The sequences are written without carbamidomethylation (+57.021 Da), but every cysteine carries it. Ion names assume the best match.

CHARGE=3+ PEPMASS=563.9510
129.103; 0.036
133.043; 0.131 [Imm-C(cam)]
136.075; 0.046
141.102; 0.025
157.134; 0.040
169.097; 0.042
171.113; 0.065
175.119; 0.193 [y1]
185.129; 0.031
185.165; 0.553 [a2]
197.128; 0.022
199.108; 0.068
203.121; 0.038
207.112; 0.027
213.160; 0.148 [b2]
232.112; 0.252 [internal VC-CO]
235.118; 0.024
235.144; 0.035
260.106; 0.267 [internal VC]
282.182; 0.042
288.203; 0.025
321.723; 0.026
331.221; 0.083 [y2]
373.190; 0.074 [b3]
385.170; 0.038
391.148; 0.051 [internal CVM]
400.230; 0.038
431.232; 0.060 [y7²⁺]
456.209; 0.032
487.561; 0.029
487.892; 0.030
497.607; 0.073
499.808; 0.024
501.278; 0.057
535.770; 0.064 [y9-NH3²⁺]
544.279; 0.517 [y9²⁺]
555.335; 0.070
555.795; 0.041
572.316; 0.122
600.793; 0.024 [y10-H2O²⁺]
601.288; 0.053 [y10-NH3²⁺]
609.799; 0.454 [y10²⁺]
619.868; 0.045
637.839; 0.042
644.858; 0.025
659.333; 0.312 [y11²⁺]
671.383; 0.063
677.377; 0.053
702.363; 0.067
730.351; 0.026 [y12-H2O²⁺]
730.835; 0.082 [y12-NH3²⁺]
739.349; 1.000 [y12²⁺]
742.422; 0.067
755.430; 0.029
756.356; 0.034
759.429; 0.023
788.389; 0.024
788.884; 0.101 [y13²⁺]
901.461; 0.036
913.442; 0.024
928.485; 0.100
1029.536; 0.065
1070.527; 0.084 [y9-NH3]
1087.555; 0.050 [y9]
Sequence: LVCVMPENTSVERR
ID confidence: 99%
Modified residues: only the fixed ones; Monoisotopic mass: 1688.8338 Da; Cleavages seen: 8 of 13; Protein match: O-phosphoserine sulfhydrylase (cysM, Q0RQL8); Order not fixed by the main ion series: P6-E7, N8-E12

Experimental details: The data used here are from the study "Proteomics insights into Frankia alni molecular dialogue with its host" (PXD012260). Sample origin: Frankia alni ACN14a. Sample details: strain: ACN14a. Enzyme: trypsin. Run on Q Exactive.